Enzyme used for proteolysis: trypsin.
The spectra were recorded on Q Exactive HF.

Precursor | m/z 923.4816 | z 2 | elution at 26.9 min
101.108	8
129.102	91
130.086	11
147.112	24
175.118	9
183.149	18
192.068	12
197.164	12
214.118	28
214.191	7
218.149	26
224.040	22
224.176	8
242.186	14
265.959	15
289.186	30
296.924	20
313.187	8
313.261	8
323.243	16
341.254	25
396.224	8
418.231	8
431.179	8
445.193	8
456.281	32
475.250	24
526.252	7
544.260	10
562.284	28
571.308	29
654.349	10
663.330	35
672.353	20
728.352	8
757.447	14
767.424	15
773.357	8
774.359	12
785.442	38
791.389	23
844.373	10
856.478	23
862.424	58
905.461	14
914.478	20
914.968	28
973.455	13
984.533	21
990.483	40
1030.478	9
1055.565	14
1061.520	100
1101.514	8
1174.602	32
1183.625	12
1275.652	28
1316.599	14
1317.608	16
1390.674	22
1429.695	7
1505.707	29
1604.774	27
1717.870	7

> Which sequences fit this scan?
KLVDDTIAQAQTSGEAAK - very high

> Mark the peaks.
y_11 (1061.520) | y_1-18 (129.102) | y_9 (862.424) | y_10 (990.483) | b_7 (785.442) | y_7 (663.330) | y_12 (1174.602) | b_4 (456.281) | y_3 (289.186) | y_15 (1505.707) | b_5 (571.308) | y_13 (1275.652) | y_6 (562.284) | precursor-17^2+ (914.968) | y_16 (1604.774) | y_2 (218.149) | b_3 (341.254) | y_1 (147.112) | y_5 (475.250) | b_8 (856.478) | y_8 (791.389) | y_14 (1390.674) | b_9 (984.533) | precursor-18^2+ (914.478) | b_6 (672.353) | b_3-18 (323.243) | b_7-18 (767.424) | b_2 (242.186) | a_7 (757.447) | b_10 (1055.565) | y_10-17 (973.455) | y_8-17 (774.359) | b_11 (1183.625) | y_1-17 (130.086) | b_6-18 (654.349) | int(IAQ) (313.187) | a_1 (101.108) | b_2-18 (224.176) | a_3 (313.261) | y_4 (418.231) | int(DDTI) (445.193) | int(VDDT) (431.179) | a_2 (214.191) | y_17 (1717.870)